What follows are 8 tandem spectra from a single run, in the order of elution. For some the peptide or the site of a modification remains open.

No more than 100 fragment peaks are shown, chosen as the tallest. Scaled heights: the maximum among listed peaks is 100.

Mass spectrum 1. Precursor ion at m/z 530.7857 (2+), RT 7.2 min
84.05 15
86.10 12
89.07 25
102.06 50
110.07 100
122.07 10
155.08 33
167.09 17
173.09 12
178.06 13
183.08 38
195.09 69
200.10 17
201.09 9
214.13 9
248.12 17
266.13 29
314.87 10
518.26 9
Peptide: TVIAASVDER
Confidence: tentative
Observed mass: 1059.557 Da
Labelled peaks:
| m/z | ion |
|---|---|
| 518.26 | y4 |
| 84.05 | immonium E-H2O |
| 86.10 | immonium L/I |
| 102.06 | immonium E |

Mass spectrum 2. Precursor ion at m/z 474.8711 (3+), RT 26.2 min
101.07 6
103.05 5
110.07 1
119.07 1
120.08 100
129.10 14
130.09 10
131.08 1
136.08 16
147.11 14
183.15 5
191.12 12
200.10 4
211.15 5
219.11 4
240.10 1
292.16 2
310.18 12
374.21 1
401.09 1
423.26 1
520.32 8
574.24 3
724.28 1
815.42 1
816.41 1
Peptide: TPNPC[Carbamidomethyl]M[Oxidation]RC[Carbamidomethyl]NEK
Confidence: tentative
Observed mass: 1421.591 Da
Labelled peaks:
| m/z | ion |
|---|---|
| 147.11 | y1 |
| 574.24 | b9(2+) |
| 129.10 | y1-H2O |
| 130.09 | y1-NH3 |

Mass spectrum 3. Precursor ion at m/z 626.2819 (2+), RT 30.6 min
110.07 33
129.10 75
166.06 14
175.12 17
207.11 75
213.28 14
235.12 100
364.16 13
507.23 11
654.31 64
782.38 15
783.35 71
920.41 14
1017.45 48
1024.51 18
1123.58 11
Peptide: SFPHEFSGGMR
Confidence: good
Calculated mass: 1250.5502 Da
Matched intensity: 75%
Bonds covered: 6 of 10
Observed mass: 1250.549 Da
Labelled peaks:
| m/z | ion |
|---|---|
| 175.12 | y1 |
| 507.23 | y5 |
| 654.31 | y6 |
| 783.35 | y7 |
| 920.41 | y8 |
| 1017.45 | y9 |
| 364.16 | b6-H2O(2+) |
| 207.11 | a2 |
| 235.12 | internal-PH |
| 110.07 | immonium H |

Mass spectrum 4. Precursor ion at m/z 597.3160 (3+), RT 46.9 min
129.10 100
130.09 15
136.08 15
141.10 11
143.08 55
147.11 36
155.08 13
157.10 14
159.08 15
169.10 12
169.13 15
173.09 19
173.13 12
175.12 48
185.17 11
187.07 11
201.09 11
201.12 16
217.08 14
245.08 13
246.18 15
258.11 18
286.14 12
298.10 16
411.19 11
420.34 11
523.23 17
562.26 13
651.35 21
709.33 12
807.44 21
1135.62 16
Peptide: no reliable match
Observed mass: 1788.926 Da

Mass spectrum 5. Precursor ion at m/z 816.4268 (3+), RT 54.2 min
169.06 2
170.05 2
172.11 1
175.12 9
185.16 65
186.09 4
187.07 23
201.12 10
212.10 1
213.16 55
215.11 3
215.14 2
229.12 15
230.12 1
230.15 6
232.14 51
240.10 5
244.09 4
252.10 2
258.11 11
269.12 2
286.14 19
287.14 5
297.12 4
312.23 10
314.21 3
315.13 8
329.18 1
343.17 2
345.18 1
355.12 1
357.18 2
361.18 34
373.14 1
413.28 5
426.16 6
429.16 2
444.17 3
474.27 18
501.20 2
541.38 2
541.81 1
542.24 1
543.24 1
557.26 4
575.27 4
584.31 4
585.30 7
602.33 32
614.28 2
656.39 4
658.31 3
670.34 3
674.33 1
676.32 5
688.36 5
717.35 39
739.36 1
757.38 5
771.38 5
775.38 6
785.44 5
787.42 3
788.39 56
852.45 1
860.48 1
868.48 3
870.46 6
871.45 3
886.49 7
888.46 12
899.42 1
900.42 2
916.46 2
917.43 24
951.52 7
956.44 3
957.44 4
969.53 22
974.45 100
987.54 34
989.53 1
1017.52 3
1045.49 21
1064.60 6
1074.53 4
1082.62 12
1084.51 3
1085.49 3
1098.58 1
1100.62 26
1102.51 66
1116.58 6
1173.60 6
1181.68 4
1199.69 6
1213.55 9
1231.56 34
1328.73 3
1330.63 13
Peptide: no reliable match
Observed mass: 2446.259 Da

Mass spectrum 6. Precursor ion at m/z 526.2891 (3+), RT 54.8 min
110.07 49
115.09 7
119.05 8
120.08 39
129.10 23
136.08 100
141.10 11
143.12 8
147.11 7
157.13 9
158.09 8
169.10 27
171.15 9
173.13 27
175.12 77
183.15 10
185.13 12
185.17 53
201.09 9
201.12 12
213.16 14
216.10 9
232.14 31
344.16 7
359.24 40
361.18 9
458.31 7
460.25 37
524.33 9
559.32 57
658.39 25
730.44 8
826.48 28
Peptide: no reliable match
Observed mass: 1575.845 Da

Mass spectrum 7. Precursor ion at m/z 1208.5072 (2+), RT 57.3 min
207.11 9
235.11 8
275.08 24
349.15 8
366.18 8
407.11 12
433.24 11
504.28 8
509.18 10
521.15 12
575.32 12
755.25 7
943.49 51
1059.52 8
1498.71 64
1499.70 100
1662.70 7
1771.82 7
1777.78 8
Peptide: AYNC[Carbamidomethyl]MDYPVEDDPAAEAATNAK
Confidence: good
Other contenders: AYNC[Carbamidomethyl]MDYPVEDDPAAEAASQAK, speculative
Calculated mass: 2414.9995 Da
Matched intensity: 90%
Bonds covered: 9 of 21
Observed mass: 2415.000 Da
Labelled peaks under the best match:
| m/z | ion |
|---|---|
| 433.24 | y4 |
| 504.28 | y5 |
| 575.32 | y6 |
| 943.49 | y10 |
| 1498.71 | y15 |
| 235.11 | b2 |
| 349.15 | b3 |
| 509.18 | b4 |
| 755.25 | b6 |
| 207.11 | a2 |
| 275.08 | internal-NC[Carbamidomethyl] |
| 407.11 | internal-C[Carbamidomethyl]MD |
| 521.15 | internal-NC[Carbamidomethyl]MD |
| 1499.70 | y15+i |

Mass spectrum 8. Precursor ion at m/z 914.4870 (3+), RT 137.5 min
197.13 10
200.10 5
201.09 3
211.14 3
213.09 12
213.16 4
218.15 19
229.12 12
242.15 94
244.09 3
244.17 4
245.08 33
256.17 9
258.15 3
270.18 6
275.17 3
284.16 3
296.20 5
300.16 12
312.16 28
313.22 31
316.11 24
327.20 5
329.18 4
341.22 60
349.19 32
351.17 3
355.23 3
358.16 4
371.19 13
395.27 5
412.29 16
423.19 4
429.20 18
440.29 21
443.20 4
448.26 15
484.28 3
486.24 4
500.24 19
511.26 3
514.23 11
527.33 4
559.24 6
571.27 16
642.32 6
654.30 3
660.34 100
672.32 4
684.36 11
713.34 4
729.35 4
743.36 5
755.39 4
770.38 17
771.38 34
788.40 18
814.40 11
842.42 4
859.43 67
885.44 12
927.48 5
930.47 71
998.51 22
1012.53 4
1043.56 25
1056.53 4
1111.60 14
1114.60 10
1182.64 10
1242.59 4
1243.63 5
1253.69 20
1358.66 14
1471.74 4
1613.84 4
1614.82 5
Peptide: no confident match
Observed mass: 2740.439 Da

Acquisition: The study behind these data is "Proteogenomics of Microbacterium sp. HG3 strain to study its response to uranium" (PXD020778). The sample under study is from Microbacterium sp. Proteins were separated by SDS-PAGE, gel bands were excised and digested with trypsin, and peptides were analysed by nanoLC-MS/MS with a 180-min gradient on a Q Exactive HF. Experimental condition: strain: HG3. Proteolytic enzyme: trypsin. Instrument used: Q Exactive HF.